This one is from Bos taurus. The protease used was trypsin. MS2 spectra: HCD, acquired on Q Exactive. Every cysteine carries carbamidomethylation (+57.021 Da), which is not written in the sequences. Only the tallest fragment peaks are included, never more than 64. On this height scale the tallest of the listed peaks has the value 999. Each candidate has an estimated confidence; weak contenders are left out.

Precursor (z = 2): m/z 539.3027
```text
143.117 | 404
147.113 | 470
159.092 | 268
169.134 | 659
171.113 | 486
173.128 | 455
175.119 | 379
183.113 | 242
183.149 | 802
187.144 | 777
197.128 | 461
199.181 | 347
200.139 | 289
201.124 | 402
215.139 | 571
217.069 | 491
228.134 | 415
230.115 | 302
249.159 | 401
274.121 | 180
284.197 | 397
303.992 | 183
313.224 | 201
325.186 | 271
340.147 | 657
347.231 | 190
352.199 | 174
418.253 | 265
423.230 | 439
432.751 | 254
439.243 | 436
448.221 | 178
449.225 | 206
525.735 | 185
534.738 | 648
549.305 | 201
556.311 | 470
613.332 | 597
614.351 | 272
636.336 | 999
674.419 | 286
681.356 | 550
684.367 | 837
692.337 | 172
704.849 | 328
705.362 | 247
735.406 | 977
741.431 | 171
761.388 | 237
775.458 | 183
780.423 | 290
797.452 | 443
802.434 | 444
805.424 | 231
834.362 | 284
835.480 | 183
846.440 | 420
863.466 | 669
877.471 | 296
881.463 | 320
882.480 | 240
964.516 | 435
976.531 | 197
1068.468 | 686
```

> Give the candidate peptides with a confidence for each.
ITQVSMASLK
Chance of being right: 0.99

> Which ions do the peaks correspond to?
y6 = 636.336; y7 = 735.406; a2 = 187.144; y8 = 863.466; b2 = 215.139; y1 = 147.113; b2-H2O = 197.128; y8-H2O^2 = 423.230; y9 = 964.516; y8-NH3 = 846.440; b3-H2O = 325.186; y5 = 549.305; y3 = 347.231